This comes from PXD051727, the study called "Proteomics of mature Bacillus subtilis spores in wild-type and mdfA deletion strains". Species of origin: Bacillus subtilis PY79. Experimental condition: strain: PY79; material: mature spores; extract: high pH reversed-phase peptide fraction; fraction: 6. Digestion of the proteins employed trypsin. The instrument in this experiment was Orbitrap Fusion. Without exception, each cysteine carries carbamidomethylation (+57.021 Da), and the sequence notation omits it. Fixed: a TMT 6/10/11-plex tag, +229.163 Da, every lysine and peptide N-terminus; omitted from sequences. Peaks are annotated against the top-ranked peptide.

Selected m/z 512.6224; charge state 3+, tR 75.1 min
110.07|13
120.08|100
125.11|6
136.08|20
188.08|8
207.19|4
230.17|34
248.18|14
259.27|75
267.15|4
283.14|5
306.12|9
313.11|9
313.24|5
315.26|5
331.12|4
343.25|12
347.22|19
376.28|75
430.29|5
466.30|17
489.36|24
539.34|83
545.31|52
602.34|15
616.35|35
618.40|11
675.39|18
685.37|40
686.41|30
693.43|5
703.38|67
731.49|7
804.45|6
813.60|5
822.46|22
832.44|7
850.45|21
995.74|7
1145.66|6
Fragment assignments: 376.28 y1 +K, 539.34 y2 +Y, 686.41 y3 +F, 343.25 b1 +L, 430.29 b2 +S, 545.31 b3 +D, 616.35 b4 +A, 703.38 b5 +S, 850.45 b6 +F, 685.37 b5-H2O, 832.44 b6-H2O, 315.26 a1, 675.39 a5, 822.46 a6, 120.08 immonium F, 136.08 immonium Y, 230.17 tag ion
Peptide: LSDASFFYK - 99%
Calculated mass: 1534.8437 Da
Mass error: +1.1 ppm
Matched intensity: 69%
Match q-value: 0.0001
Taxon: Bacillus subtilis